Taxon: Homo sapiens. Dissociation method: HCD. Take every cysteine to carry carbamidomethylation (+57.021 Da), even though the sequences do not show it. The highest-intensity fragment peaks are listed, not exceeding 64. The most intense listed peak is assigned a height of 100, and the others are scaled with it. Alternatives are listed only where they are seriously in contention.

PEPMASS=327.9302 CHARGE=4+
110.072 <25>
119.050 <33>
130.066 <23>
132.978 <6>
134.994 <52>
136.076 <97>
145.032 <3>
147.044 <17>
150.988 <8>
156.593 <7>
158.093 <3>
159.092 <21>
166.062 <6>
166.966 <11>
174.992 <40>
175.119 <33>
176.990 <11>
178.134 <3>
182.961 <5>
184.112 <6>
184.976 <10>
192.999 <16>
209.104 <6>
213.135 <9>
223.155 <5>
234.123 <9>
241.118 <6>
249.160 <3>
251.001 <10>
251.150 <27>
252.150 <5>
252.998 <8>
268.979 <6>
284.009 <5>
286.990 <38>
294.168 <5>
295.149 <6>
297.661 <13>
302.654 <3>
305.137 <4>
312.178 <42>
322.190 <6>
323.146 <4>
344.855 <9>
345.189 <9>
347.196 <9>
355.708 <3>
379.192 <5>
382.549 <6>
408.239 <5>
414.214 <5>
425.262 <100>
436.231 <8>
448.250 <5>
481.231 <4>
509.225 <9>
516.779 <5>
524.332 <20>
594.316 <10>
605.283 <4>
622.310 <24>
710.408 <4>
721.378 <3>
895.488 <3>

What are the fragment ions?
mz,ion
175.119,y1
312.178,y2
156.593,y2^2+
425.262,y3
213.135,y3^2+
524.332,y4
710.408,y5
355.708,y5^2+
895.488,y7
448.250,y7^2+
516.779,y8^2+
344.855,y8^3+
382.549,y9^3+
414.214,b3
158.093,y1-NH3
294.168,y2-H2O
295.149,y2-NH3
408.239,y3-NH3
347.196,y5-NH3^2+
234.123,b4-H2O^2+
249.160,a2
209.104,int HA
223.155,int LH-CO
251.150,int LH
322.190,int LHA
323.146,int HAN
436.231,int LHAN
509.225,int HANW
110.072,Imm-H
136.076,Imm-Y
159.092,Imm-W
345.189,y8^3+ 13C

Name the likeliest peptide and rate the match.
* YLHANWVLHR, 99%

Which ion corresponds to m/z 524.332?
m/z 524.332 is assigned as y4, that is, the last 4 residues (VLHR), charge 1+.